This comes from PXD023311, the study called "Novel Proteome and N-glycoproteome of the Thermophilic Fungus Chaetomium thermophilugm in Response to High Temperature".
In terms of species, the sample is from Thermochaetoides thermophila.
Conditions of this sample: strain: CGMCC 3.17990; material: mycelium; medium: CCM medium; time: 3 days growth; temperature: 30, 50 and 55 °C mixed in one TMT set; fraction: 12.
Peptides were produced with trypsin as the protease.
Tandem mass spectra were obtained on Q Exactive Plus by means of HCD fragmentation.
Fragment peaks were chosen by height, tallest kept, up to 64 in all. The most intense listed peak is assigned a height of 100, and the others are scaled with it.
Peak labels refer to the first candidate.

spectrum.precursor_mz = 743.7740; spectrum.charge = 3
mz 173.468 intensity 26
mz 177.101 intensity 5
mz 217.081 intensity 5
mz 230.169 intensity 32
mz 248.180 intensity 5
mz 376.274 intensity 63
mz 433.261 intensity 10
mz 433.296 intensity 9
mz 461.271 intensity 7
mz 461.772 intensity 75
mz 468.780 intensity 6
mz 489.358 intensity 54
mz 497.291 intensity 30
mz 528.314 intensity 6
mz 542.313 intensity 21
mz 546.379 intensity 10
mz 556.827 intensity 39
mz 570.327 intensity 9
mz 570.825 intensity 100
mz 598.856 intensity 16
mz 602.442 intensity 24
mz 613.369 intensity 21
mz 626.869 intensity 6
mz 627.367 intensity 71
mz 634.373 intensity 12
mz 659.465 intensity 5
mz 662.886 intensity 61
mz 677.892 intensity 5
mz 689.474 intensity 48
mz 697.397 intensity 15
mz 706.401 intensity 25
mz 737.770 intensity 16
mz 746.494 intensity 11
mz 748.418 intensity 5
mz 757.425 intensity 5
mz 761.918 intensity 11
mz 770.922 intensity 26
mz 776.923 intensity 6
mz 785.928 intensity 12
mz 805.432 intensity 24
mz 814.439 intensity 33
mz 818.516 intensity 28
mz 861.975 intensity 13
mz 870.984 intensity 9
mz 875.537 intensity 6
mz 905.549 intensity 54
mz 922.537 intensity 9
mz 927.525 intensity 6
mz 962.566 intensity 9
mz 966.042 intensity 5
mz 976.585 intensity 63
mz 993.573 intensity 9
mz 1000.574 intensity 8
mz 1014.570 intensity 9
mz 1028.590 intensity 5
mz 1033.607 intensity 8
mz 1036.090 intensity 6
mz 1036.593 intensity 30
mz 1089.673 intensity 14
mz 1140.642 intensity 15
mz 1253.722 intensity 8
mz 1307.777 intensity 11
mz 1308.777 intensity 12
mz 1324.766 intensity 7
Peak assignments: 376.274 (y(1)), 489.358 (y(2)), 602.442 (y(3)), 689.474 (y(4)), 818.516 (y(5)), 905.549 (y(6)), 976.585 (y(7)), 1089.673 (y(8)), 1307.777 (y(10)), 922.537 (b(3)), 461.772 (b(3)^2), 993.573 (b(4)), 497.291 (b(4)^2), 1140.642 (b(5)), 570.825 (b(5)^2), 1253.722 (b(6)), 627.367 (b(6)^2), 1324.766 (b(7)), 662.886 (b(7)^2), 706.401 (b(8)^2), 770.922 (b(9)^2), 814.439 (b(10)^2), 870.984 (b(11)^2), 927.525 (b(12)^2), 697.397 (b(8)-H2O^2), 761.918 (b(9)-H2O^2), 805.432 (b(10)-H2O^2), 861.975 (b(11)-H2O^2), 737.770 (precursor-H2O^3), 217.081 (internal SE), 230.169 (tag ion), 1308.777 (y(10) iso1)
Best match: [TMT6plex]-K[TMT6plex]YD[Carbamidomethyl]AFIASESLIK[TMT6plex] - 0.75